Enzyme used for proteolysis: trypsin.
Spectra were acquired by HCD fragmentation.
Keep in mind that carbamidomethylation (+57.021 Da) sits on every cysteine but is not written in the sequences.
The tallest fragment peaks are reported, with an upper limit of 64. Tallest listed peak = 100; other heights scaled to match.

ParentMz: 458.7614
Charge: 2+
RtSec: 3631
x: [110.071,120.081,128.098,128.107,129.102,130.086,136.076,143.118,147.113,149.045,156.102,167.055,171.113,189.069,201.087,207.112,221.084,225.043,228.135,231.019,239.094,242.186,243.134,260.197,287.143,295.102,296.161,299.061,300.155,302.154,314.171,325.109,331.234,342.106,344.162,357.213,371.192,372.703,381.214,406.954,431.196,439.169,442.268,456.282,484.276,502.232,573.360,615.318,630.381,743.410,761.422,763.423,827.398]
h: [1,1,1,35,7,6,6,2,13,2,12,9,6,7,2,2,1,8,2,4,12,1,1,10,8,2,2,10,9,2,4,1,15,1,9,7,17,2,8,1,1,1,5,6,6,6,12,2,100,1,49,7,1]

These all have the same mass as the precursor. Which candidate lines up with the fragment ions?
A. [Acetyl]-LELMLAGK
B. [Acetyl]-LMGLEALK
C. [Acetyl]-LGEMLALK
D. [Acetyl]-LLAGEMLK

Option B.

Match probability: 99%
Ion assignments: 128.107 (a1); 129.102 (y1-H2O); 130.086 (y1-NH3); 143.118 (int. GL-CO); 147.113 (y1); 156.102 (b1); 171.113 (int. GL); 189.069 (int. MG); 201.087 (int. EA); 242.186 (y2-H2O); 243.134 (int. LE); 260.197 (y2); 287.143 (b2); 296.161 (int. LEA-H2O); 300.155 (int. GLE); 302.154 (int. MGL); 314.171 (int. LEA); 331.234 (y3); 344.162 (b3); 371.192 (int. GLEA); 372.703 (y7-NH3^2); 381.214 (y7^2); 431.196 (int. MGLE); 442.268 (y4-H2O); 573.360 (y5); 630.381 (y6); 743.410 (y7-H2O); 761.422 (y7)